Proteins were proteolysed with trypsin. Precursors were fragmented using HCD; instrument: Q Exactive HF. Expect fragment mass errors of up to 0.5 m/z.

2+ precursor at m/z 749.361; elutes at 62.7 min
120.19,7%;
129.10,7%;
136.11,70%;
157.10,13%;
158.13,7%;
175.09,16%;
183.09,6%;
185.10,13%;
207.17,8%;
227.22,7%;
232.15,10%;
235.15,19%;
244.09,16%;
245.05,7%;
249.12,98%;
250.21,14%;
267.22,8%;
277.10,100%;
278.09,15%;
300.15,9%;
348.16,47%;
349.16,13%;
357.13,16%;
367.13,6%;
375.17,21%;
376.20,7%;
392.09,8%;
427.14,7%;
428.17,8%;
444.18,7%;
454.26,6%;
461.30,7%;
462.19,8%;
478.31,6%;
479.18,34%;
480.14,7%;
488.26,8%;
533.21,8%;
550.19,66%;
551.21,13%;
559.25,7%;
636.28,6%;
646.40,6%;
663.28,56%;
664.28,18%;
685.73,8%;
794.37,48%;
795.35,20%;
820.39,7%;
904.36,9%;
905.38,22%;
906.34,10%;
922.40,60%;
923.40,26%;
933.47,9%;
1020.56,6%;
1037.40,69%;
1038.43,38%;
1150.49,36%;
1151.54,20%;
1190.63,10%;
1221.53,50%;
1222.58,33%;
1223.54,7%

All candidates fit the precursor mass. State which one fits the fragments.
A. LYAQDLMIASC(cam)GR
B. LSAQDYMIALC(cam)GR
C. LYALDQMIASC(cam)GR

Choose C, LYALDQMIASC(cam)GR. b and y ions that find a matching peak: 12 for A, 6 for B and 14 for C.

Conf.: near certain
Peak assignments: b2+ (277.10), a2+ (249.12), immonium Y (136.11), y9+ (1037.40), y5+ (550.19), y8+ (922.40), y6+ (663.28), y11+ (1221.53), y7+ (794.37), b3+ (348.16), y9+ isotope (1038.43), y10+ (1150.49), y4+ (479.18), y11+ isotope (1222.58), y8+ isotope (923.40), y8-NH3+ (905.38), y3-NH3+ (375.17), y7+ isotope (795.35), y10+ isotope (1151.54), y6+ isotope (664.28), y1+ (175.09), y5+ isotope (551.21), y1-H2O+ (157.10), y2+ (232.15), y8-NH3+ isotope (906.34), y8-H2O+ (904.36), y4-NH3+ or y8++ (462.19), y3+ (392.09), y5-NH3+ (533.21), y4+ isotope (480.14), b5-NH3+ (559.25), y3-NH3+ isotope (376.20), b4-NH3+ (444.18), b4+ (461.30), y6-NH3+ (646.40)